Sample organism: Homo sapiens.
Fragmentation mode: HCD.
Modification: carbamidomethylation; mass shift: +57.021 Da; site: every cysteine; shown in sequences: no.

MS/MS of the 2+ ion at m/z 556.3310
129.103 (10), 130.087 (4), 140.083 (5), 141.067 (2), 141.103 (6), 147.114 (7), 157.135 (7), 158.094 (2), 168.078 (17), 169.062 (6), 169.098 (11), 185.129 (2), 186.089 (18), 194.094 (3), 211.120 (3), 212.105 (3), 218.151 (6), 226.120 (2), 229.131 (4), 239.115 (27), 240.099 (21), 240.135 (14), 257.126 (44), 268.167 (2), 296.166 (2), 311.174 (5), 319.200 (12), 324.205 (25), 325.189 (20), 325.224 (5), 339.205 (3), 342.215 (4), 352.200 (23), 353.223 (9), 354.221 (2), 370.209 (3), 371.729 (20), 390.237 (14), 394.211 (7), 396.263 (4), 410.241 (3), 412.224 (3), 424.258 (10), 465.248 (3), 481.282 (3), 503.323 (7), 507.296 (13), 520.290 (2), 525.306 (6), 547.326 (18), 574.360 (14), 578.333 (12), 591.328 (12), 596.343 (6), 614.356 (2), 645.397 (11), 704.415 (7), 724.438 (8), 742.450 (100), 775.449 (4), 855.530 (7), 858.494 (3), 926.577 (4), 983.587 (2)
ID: QGAIPAAIATAK
Match confidence: 0.99
Other possibilities: none found
Modifications: none | Calculated mass: 1110.6397 Da | Share of listed intensity explained: 79% | Protein match: UBX domain-containing protein 4 (UBXN4, Q92575) | Location: 5-16 | Protein's organism: Homo sapiens | Neutral mass: 1110.647 Da
Peak identities: y1-H2O 129.103, y1-NH3 130.087, internal-PA-CO 141.103, y1 147.114, internal-AI-CO 157.135, a2 158.094, b2-H2O 168.078, b2-NH3 169.062, internal-PA 169.098, internal-AI 185.129, b2 186.089, y2 218.151, a3 229.131, b3-H2O 239.115, b3-NH3 240.099, internal-PAA 240.135, b3 257.126, y3 319.200, internal-GAIP 339.205, a4 342.215, b4-H2O 352.200, internal-AIPA 353.223, b4 370.209, y8^2 371.729, y4 390.237, internal-PAAIA 424.258, y5 503.323, b6-H2O 520.290, internal-PAAIAT 525.306, precursor-H2O^2 547.326, y6 574.360, b7-H2O 591.328, y7 645.397, b8-H2O 704.415, y8-H2O 724.438, y8 742.450, b9-H2O 775.449, y9 855.530, y10 926.577, y11 983.587